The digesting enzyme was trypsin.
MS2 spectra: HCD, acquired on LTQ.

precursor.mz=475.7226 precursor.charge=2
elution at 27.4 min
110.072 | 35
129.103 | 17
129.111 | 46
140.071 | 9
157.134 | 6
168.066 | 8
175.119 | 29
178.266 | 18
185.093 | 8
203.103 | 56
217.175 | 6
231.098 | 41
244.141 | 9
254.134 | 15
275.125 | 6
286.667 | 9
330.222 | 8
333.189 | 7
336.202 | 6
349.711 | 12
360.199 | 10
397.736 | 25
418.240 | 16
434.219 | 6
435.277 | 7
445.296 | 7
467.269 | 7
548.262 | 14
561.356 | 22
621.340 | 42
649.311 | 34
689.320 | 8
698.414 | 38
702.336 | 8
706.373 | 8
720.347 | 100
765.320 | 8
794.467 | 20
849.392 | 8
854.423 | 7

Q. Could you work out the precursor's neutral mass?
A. It is 949.431 Da, since (m/z − 1.00728) × 2 gives that value.

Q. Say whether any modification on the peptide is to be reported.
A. No modification to report.

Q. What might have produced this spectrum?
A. TEATNQMR (99%)

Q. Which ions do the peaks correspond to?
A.
175.119,y(1)
203.103,a(2)
231.098,b(2)
434.219,y(3)
548.262,y(4)
649.311,y(5)
702.336,y(6)-H2O
720.347,y(6)
849.392,y(7)

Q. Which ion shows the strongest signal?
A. m/z 720.347: y(6), the last 6 residues (ATNQMR), charge 1+.

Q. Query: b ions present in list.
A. b2.

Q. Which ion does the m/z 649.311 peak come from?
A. The peak at m/z 649.311 is y(5): the last 5 residues (TNQMR), charge 1+.